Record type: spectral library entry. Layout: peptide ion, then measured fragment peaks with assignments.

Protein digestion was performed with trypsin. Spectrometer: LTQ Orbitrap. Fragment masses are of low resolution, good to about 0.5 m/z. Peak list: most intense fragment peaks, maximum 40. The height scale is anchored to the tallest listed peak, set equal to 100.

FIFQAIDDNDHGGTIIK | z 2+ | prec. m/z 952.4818
mz 536.40; height 5; ion b4,
mz 588.39; height 13; ion y6,
mz 607.48; height 9; ion b5,
mz 720.38; height 9; ion b6,
mz 725.54; height 25; ion y7,
mz 726.45; height 7; ion y7 13C,
mz 740.43; height 8,
mz 741.09; height 8,
mz 766.68; height 6,
mz 813.79; height 11,
mz 814.76; height 6,
mz 822.68; height 41; ion y15^2+,
mz 823.51; height 9,
mz 835.61; height 7; ion b7,
mz 836.60; height 6,
mz 870.48; height 5,
mz 879.48; height 7,
mz 935.14; height 10,
mz 937.72; height 6,
mz 943.50; height 44; ion precursor-18^2+,
mz 944.38; height 100; ion precursor-17^2+,
mz 1069.53; height 28; ion y10,
mz 1070.54; height 13; ion y10 13C,
mz 1179.59; height 6; ion b10,
mz 1180.62; height 6,
mz 1184.59; height 42; ion y11,
mz 1185.66; height 20; ion y11 13C,
mz 1186.61; height 6,
mz 1297.37; height 8,
mz 1298.00; height 17,
mz 1298.73; height 11,
mz 1312.75; height 9,
mz 1316.59; height 10; ion b11,
mz 1317.67; height 7; ion b11 13C,
mz 1368.68; height 19; ion y13,
mz 1369.71; height 7; ion y13 13C,
mz 1644.74; height 9; ion b15,
mz 1645.74; height 9; ion b15 13C,
mz 1757.78; height 14; ion b16,
mz 1758.85; height 11; ion b16 13C
Confidence: 0.99